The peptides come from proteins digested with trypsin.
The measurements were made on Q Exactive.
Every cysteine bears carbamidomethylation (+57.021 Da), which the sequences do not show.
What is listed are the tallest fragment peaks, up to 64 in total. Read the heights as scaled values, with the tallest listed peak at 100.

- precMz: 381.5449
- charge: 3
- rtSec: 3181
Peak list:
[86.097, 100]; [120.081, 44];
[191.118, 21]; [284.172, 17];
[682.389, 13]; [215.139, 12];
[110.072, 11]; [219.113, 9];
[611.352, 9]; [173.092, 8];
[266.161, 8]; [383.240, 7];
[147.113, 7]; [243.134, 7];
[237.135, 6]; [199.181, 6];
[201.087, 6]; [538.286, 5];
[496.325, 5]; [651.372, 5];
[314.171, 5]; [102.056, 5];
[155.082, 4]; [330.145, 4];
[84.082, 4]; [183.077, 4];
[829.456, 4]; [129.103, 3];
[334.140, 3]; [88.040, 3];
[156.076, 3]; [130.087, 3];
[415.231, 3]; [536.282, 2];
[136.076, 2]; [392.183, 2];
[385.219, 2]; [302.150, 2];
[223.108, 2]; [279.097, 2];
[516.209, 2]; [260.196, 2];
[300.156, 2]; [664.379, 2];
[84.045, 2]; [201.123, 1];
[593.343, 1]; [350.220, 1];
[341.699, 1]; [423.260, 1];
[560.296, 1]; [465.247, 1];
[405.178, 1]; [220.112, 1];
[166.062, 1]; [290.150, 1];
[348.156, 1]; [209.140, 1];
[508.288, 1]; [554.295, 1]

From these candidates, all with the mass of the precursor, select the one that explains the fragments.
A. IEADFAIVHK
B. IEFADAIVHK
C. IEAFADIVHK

C, IEAFADIVHK.

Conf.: secure
Ion assignments: {"y1+": 147.113, "y2+": 284.172, "y3+": 383.240, "y4+": 496.325, "y5+": 611.352, "y6+": 682.389, "y6++": 341.699, "y7+": 829.456, "y7++": 415.231, "b2+": 243.134, "b3+": 314.171, "y1-H2O+": 129.103, "y1-NH3+": 130.087, "y2-H2O+": 266.161, "y5-H2O+": 593.343, "y6-H2O+": 664.379, "a2+": 215.139, "int. EA-CO": 173.092, "int. EA-H2O": 183.077, "int. AF-CO": 191.118, "int. EA": 201.087, "int. VH-CO": 209.140, "int. AF": 219.113, "int. VH": 237.135, "int. AFA": 290.150, "int. ADI": 300.156, "int. EAF-H2O": 330.145, "int. FAD": 334.140, "int. EAF": 348.156, "int. IVH": 350.220, "int. AFAD": 405.178, "int. DIVH": 465.247, "immonium E-H2O": 84.045, "immonium K-NH3": 84.082, "immonium L/I": 86.097, "immonium D": 88.040, "immonium E": 102.056, "immonium H": 110.072, "immonium F": 120.081}